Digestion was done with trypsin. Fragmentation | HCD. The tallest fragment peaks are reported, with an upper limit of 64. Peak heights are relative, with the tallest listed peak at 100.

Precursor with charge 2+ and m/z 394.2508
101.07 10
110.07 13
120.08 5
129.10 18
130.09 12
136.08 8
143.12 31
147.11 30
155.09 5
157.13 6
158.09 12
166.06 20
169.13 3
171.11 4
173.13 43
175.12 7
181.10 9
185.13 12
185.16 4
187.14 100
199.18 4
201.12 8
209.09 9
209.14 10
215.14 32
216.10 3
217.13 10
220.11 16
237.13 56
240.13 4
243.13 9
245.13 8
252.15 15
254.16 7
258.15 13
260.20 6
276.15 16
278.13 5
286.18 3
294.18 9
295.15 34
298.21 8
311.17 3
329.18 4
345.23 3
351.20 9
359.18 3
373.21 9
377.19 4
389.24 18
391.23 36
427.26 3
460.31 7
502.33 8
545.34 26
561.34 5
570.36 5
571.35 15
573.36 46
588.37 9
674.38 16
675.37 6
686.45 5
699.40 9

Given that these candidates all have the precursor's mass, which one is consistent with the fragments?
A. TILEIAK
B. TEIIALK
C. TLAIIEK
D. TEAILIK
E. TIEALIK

TLAIIEK, choice C.

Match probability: 99%
Matched peaks:
y1-18 129.10
y1-17 130.09
y1 147.11
a2 187.14
b2 215.14
y2-18 258.15
y2 276.15
b3 286.18
int. LAI 298.21
y3 389.24
int. AIIE 427.26
y4 502.33
y5 573.36
y6 686.45